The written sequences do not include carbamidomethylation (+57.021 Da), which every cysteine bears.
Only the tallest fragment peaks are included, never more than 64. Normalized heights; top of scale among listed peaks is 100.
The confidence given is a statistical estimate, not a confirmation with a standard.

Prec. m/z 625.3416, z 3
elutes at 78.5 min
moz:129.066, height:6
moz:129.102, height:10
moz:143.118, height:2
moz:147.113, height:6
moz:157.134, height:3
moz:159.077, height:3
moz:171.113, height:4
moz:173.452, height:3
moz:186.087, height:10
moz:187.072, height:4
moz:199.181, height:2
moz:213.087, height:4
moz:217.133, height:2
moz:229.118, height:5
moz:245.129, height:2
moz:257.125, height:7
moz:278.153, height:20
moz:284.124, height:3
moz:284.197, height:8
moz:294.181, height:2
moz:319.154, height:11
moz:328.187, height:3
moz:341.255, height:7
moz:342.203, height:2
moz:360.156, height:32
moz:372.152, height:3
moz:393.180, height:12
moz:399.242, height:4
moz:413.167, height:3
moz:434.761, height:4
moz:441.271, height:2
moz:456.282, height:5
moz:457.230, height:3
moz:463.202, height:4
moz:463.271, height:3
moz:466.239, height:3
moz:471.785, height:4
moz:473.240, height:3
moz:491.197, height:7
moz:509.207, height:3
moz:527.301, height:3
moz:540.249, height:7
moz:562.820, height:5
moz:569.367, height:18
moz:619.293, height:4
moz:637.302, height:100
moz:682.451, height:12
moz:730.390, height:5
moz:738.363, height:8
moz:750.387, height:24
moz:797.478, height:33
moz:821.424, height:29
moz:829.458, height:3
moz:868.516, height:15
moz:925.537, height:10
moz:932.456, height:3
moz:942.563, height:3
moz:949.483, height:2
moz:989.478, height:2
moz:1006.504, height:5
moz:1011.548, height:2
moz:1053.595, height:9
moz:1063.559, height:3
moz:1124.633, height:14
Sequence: KLVDLLDAGQALPFDMK
Probability correct: 0.99
PTMs: none | Calculated mass: 1873.0019 Da | Matched intensity: 88% | Cleavages seen: 14 of 16 | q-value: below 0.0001 | Species: Sulfurospirillum multivorans | Observed mass: 1873.003 Da
Peak assignments:
147.113  y1 +K
278.153  y2 +M
393.180  y3 +D
540.249  y4 +F
637.302  y5 +P
319.154  y5++
750.387  y6 +L
821.424  y7 +A
949.483  y8 +Q
1006.504  y9 +G
341.255  b3 +KLV
456.282  b4 +D
569.367  b5 +L
682.451  b6 +L
797.478  b7 +D
399.242  b7++
868.516  b8 +A
434.761  b8++
925.537  b9 +G
463.271  b9++
1053.595  b10 +Q
527.301  b10++
1124.633  b11 +A
562.820  b11++
129.102  y1-H2O
619.293  y5-H2O
932.456  y8-NH3
466.239  y8-H2O++
989.478  y9-NH3
129.066  int. AG
159.077  int. DA-CO
186.087  int. GQ
187.072  int. DA
217.133  int. PF-CO
229.118  int. DL
245.129  int. PF
257.125  int. AGQ
328.187  int. LVD
342.203  int. DLL
360.156  int. PFD
372.152  int. DAGQ
441.271  int. LVDL
457.230  int. DLLD
473.240  int. LPFD
491.197  int. PFDM
Another precursor seems to contribute: LGLLPDAESFVGEHIFK [z=3] - b2 171.113, b3 284.197, y2 294.181, y6 730.390, y7 829.458, y9 1063.559

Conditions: Organisms in this study: Sulfurospirillum multivorans and Sulfurospirillum cavolei NBRC 109482. Conditions of this sample: material: cells; extract: crude extract, short SDS gel cleanup. Digestion of the proteins employed trypsin. For these measurements the instrument was Orbitrap Fusion and fragmentation was done by HCD.